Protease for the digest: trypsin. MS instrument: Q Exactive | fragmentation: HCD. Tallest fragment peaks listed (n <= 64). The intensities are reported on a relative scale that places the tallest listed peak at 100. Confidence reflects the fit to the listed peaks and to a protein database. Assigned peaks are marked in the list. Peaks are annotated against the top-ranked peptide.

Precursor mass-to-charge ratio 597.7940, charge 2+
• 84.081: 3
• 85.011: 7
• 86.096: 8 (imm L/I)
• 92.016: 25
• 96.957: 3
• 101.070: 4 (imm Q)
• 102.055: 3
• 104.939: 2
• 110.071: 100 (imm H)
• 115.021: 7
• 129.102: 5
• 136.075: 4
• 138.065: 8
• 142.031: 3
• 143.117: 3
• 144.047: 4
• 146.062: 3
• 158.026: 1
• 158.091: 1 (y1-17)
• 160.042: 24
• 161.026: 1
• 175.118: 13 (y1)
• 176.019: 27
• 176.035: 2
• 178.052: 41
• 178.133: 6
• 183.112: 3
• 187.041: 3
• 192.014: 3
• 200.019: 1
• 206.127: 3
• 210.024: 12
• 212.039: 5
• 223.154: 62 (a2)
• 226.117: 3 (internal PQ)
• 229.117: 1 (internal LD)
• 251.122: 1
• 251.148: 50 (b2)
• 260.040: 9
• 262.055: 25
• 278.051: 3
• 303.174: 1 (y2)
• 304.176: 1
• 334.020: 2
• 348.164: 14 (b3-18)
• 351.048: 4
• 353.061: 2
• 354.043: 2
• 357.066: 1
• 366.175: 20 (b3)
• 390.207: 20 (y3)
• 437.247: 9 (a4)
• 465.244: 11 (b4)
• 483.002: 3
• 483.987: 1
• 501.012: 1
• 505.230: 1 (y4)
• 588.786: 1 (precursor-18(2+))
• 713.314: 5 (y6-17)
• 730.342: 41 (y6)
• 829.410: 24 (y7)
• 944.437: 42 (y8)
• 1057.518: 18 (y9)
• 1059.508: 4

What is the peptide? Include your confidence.
HLDVPQDSQR
Chance of being right: 0.99

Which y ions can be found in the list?
y1, y2, y3, y4, y6, y7, y8 and y9.

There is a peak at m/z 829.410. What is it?
m/z 829.410 corresponds to y7, i.e. the last 7 residues (VPQDSQR), charge 1+.